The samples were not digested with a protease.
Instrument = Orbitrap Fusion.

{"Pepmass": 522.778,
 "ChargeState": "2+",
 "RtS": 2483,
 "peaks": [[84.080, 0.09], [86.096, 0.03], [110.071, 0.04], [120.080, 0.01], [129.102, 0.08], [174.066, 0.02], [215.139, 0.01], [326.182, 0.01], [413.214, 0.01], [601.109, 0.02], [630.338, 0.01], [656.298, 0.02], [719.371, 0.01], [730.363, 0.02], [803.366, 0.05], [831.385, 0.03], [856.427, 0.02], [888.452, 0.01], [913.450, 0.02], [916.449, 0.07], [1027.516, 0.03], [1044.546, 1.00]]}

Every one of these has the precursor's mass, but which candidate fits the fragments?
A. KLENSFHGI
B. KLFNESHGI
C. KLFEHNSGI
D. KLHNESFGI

B. Matches (b and y ions) = 6 for A, 8 for B, 5 for C and 4 for D.

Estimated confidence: near certain, 99%
Identified fragments: 326.182 y3 | 413.214 y4 | 656.298 y6 | 803.366 y7 | 916.449 y8 | 719.371 b6 | 856.427 b7 | 913.450 b8 | 1044.546 p | 84.080 immonium K-NH3 | 86.096 immonium L/I | 110.071 immonium H | 120.080 immonium F